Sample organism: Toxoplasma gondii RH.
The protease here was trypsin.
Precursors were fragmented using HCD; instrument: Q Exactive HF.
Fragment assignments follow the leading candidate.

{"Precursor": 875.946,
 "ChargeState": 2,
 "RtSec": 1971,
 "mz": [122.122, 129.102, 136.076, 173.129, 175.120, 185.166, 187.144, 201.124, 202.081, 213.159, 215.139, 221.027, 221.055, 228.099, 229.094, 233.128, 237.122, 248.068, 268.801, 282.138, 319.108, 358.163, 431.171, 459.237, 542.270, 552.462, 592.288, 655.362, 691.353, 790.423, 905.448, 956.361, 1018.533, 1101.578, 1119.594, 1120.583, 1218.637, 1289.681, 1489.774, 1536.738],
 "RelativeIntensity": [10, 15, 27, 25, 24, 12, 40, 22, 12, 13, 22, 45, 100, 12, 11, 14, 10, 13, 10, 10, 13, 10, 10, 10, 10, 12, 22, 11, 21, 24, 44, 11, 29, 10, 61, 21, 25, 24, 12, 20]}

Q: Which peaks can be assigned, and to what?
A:
- y1, 175.120
- y5, 592.288
- y6, 691.353
- y7, 790.423
- y8, 905.448
- y9, 1018.533
- y10, 1119.594
- y11, 1218.637
- y12, 1289.681
- y14, 1536.738
- b2, 215.139
- y10-H2O, 1101.578
- a2, 187.144
- internal-IS-CO, 173.129
- internal-IS, 201.124
- internal-SC[Carbamidomethyl], 248.068
- internal-SC[Carbamidomethyl]A, 319.108

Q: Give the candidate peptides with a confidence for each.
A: TISC[Carbamidomethyl]AVTLDVVSGC[Carbamidomethyl]LR
Certainty: 99%

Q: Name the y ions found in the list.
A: y1, y5, y6, y7, y8, y9, y10, y11, y12 and y14.

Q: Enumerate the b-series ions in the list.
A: b2.

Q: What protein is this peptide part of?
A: Glideosome-associated protein with multiple-membrane spans GAPM2B (BN1205_000130, B9PZW3), residues 175 to 190.

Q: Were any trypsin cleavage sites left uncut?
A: Zero missed sites.